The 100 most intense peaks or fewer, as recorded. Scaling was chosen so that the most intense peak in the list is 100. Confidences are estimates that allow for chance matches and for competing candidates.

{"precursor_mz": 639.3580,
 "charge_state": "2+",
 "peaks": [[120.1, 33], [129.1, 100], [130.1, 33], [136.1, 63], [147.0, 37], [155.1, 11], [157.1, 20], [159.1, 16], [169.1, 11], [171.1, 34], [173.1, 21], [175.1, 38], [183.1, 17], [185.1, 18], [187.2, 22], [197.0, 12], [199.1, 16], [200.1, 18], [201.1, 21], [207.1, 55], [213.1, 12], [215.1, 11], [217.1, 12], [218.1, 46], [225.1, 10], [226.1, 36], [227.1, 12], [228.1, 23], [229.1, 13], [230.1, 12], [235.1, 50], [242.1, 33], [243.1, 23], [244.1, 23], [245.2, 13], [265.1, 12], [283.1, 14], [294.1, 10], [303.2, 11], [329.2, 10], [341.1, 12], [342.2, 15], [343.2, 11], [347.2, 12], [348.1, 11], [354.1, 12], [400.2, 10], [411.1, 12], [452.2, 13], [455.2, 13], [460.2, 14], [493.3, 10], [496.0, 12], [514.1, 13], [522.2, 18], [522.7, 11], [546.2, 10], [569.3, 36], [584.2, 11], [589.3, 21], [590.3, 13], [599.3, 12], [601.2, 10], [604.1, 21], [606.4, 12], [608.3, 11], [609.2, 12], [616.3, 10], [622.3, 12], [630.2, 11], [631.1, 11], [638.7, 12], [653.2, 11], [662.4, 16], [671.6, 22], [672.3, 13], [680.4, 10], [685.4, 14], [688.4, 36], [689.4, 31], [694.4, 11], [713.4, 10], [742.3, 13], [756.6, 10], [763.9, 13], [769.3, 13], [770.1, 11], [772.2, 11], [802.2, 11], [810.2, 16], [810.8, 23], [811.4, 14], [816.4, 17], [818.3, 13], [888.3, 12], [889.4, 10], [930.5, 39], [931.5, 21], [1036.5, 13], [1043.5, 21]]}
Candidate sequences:
1. AYLNKVELEAK: 99%
Modifications: none; Chemical formula: C58H96N14O18; Error: -1.0 ppm; Protein match: Keratin, type II cytoskeletal 4 (KRT4, P19013); Protein positions: 251-261; Neutral mass: 1276.701 Da
Matched peaks:
y(1)-18: 129.1
imm Y: 136.1
y(1): 147.0
y(2)-18: 200.1
y(2)-17: 201.1
a(2): 207.1
b(2)-18: 217.1
y(2): 218.1
b(2): 235.1
y(3)-18: 329.2
y(3): 347.2
y(4): 460.2
y(5): 589.3
prec-18^2: 630.2
y(6): 688.4
y(7): 816.4
y(8): 930.5
y(9) or b(9)-17: 1043.5

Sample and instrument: The sample is from Homo sapiens. Sample conditions: material: cervical cytology cells (ThinPrep liquid-based sample); method: Orbitrap Fusion Lumos, DDA. Protease for the digest: trypsin. Fragment m/z values are accurate only to about 0.5.